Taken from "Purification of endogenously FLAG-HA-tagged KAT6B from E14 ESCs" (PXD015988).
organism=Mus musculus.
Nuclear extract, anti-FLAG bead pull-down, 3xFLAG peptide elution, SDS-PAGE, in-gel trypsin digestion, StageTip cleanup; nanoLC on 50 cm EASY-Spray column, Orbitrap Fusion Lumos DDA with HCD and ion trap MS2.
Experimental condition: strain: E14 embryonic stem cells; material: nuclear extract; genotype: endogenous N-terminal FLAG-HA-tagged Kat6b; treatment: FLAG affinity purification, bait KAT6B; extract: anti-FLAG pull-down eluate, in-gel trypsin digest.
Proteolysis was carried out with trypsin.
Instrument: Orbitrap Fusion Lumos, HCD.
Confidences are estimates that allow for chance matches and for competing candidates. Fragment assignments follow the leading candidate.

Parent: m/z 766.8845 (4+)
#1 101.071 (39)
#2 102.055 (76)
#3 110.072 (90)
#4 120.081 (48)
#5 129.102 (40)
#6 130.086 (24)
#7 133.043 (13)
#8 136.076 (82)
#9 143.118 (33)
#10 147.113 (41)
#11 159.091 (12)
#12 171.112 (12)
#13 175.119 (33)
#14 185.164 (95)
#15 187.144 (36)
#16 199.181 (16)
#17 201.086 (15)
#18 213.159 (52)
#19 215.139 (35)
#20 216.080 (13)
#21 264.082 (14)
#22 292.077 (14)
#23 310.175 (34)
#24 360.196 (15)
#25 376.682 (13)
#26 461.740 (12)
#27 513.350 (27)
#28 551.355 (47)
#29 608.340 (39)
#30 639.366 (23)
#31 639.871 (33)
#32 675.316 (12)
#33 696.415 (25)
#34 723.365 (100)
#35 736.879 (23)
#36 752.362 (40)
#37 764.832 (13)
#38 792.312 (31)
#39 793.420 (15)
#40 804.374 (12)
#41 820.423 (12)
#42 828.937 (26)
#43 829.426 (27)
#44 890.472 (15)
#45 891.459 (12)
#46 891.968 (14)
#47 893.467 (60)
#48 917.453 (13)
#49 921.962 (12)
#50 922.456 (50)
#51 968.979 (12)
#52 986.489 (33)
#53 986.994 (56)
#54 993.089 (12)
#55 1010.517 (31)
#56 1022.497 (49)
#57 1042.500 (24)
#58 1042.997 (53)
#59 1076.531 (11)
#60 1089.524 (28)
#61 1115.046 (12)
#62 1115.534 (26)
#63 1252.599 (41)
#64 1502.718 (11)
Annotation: 147.113 y_1 | 310.175 y_2 | 608.340 y_5 | 723.365 y_6 | 893.467 y_8 | 1022.497 y_9 | 292.077 b_2 | 752.362 b_6 | 376.682 b_6++ | 922.456 b_8 | 461.740 b_8++ | 736.879 b_13++ | 793.420 b_14++ | 828.937 b_15++ | 921.962 b_17++ | 986.489 b_18++ | 1115.046 b_21++ | 129.102 y_1-H2O | 130.086 y_1-NH3 | 1076.531 y_10-NH3 | 820.423 b_15-NH3++ | 133.043 a_1 | 264.082 a_2 | 143.118 VA-CO internal | 171.112 VA internal | 185.164 LV-CO internal | 201.086 EA internal | 213.159 LV internal | 101.071 Imm-Q | 102.055 Imm-E | 110.072 Imm-H | 136.076 Imm-Y | 986.994 b_18++ M+1
Best match: C(cam)MLPHLVASVVQHIAGEEAEGIDGQIYK (prob. 99%)
Molecular formula: C134H214N36O42S2 | Bonds covered: 15 of 27 | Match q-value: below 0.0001 | Organism: Mus musculus